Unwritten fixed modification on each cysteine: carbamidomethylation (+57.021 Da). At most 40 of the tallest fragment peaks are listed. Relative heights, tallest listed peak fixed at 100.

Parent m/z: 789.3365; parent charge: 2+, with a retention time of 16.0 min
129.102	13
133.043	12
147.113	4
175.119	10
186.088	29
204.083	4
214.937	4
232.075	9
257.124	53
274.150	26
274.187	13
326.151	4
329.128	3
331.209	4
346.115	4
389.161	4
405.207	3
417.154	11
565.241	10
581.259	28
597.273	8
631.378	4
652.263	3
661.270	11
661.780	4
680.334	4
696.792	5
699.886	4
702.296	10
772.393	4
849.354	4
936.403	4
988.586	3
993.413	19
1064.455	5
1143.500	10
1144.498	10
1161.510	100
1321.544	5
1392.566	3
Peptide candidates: {"ANACPAGSFHCSNGK": 0.99}
PTMs: only the fixed ones | Molecular formula: C63H96N22O22S2 | Precursor mass error: +4.7 ppm | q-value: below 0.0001
Interpreted peaks:
129.102 → y1-H2O
133.043 → imm(C(cam))
147.113 → y1
186.088 → b2
232.075 → int(AC)
257.124 → b3
329.128 → int(ACP)
346.115 → int(NAC)
389.161 → a4
405.207 → y4
417.154 → b4
565.241 → y5
581.259 → y11²⁺
597.273 → int(PAGSFH)
652.263 → y12-H2O²⁺
661.270 → y12²⁺
696.792 → y13²⁺
702.296 → y6
849.354 → y7
936.403 → y8
993.413 → y9
1064.455 → y10
1143.500 → y11-H2O
1144.498 → y11-NH3
1161.510 → y11
1321.544 → y12
1392.566 → y13

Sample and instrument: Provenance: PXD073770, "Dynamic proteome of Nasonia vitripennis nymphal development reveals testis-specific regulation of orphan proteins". organism=Nasonia vitripennis. Cleavage enzyme: trypsin. Source instrument: Q Exactive HF.